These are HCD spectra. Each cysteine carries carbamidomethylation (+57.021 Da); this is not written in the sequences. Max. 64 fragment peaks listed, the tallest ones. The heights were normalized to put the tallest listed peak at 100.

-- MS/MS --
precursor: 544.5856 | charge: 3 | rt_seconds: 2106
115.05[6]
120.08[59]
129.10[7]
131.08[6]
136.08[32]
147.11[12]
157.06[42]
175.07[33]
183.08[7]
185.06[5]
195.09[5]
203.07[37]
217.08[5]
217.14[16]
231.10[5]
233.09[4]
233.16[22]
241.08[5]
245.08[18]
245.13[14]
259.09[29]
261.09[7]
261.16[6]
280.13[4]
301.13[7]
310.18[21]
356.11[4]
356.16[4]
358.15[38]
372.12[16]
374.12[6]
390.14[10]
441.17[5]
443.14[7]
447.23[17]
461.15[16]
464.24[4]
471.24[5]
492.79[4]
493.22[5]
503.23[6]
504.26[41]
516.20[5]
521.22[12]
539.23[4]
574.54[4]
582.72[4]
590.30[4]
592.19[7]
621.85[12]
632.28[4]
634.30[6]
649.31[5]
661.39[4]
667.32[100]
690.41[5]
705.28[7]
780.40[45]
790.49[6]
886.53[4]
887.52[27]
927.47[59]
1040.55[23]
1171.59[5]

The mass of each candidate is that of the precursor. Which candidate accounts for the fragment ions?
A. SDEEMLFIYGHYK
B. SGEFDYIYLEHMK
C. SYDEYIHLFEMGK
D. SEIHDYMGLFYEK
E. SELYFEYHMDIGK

Option A: SDEEMLFIYGHYK. Matched fragment ions of the b and y series: 14 for A, 1 for B, 1 for C, 2 for D and 2 for E.

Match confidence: 99%
Peaks accounted for:
147.11  y1
310.18  y2
447.23  y3
504.26  y4
667.32  y5
780.40  y6
927.47  y7
464.24  y7^2
1040.55  y8
1171.59  y9
203.07  b2
461.15  b4
592.19  b5
705.28  b6
129.10  y1-H2O
185.06  b2-H2O
443.14  b4-H2O
175.07  a2
195.09  internal-GH
217.08  internal-DE-CO
217.14  internal-ML-CO
231.10  internal-EE-CO
233.09  internal-EM-CO
233.16  internal-LF-CO
241.08  internal-EE-H2O
245.08  internal-DE
245.13  internal-ML
259.09  internal-EE
261.09  internal-EM
261.16  internal-LF
301.13  internal-HY
356.11  internal-DEE-H2O
358.15  internal-YGH
374.12  internal-DEE
471.24  internal-IYGH
521.22  internal-YGHY
120.08  imm. F
136.08  imm. Y